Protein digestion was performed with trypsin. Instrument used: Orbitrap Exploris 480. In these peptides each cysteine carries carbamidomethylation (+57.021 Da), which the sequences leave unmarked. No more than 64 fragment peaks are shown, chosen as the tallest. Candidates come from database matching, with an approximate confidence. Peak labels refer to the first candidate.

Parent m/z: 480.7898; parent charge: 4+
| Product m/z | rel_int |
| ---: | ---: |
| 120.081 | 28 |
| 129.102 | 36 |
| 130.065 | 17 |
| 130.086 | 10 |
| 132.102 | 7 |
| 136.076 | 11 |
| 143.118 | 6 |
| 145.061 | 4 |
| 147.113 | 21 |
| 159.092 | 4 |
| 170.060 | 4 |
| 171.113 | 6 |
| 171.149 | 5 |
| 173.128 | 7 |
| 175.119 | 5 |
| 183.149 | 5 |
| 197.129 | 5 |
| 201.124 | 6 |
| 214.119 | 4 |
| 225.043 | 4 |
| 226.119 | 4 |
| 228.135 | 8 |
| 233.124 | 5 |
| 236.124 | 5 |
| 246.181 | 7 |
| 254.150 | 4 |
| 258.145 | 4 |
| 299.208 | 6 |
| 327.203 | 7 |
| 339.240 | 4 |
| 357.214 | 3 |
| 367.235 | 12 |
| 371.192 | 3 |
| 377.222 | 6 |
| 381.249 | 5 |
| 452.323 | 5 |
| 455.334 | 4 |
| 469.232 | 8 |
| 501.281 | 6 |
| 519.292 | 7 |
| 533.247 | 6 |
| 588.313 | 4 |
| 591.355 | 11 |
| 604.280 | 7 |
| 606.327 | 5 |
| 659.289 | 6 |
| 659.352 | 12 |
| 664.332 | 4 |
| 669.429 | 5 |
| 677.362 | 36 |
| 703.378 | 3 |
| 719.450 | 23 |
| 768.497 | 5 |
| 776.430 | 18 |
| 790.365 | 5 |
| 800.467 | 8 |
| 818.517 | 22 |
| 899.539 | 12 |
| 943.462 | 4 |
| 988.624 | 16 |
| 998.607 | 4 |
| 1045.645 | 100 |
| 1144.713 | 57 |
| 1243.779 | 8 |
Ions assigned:
| m/z | ion |
|---|---|
| 147.113 | y1+ +K |
| 246.181 | y2+ +V |
| 377.222 | y3+ +M |
| 591.355 | y5+ +TI |
| 719.450 | y6+ +K |
| 818.517 | y7+ +V |
| 988.624 | y9+ +GL |
| 1045.645 | y10+ +G |
| 1144.713 | y11+ +V |
| 1243.779 | y12+ +V |
| 145.061 | b2+ +GS |
| 519.292 | b5+ +FKV |
| 606.327 | b6+ +S |
| 677.362 | b7+ +A |
| 776.430 | b8+ +V |
| 129.102 | y1-H2O+ |
| 130.086 | y1-NH3+ |
| 501.281 | b5-H2O+ |
| 588.313 | b6-H2O+ |
| 659.352 | b7-H2O+ |
| 143.118 | internal-AV-CO |
| 171.113 | internal-AV |
| 214.119 | internal-VGG |
| 228.135 | internal-GGL |
| 258.145 | internal-VSA |
| 327.203 | internal-AVVG |
| 357.214 | internal-VSAV |
| 120.081 | immonium F |
Peptide matches:
  GSFKVSAVVGGLVKTIMVK [99%]
Mods: none; Precursor error: +1.2 ppm; Bond coverage: 13 of 18; Precursor neutral mass: 1919.130 Da